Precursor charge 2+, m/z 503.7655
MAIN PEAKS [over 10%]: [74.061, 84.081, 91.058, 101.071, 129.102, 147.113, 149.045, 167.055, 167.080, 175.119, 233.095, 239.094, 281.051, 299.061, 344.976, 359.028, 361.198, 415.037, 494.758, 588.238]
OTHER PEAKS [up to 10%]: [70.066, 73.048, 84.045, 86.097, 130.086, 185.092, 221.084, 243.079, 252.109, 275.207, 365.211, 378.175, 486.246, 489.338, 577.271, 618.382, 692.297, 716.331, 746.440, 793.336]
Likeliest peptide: EMQETLKK (0.99)
PTMs: none
Elemental formula: C42H75N11O15S
Error: -0.0 ppm
Intensity explained: 32%
Backbone bonds with an ion: 5 of 7
Organism: Homo sapiens
Stretches of unproven order: E1-M2, T5-L6
Ions assigned:
m/z 147.113: y1 +K
m/z 275.207: y2 +K
m/z 489.338: y4 +TL
m/z 618.382: y5 +E
m/z 746.440: y6 +Q
m/z 129.102: y1-H2O
m/z 130.086: y1-NH3
m/z 365.211: y6-NH3(2+)
m/z 243.079: b2-H2O
m/z 233.095: a2
m/z 494.758: parent-H2O(2+)
m/z 74.061: imm T
m/z 84.045: imm E-H2O
m/z 84.081: imm K-NH3
m/z 86.097: imm L/I
m/z 101.071: imm Q
Probably co-isolated: NRDSDKTDTDWR (3+), giving y1 175.119, y2 361.198, y4 577.271, b5 588.238, y5 692.297, b6 716.331

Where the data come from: Material from Homo sapiens was analysed. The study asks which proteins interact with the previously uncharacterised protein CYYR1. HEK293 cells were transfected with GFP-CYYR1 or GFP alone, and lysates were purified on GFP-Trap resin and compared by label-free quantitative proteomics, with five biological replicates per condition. The digestion used trypsin. Spectra from Q Exactive HF-X, fragmentation method HCD.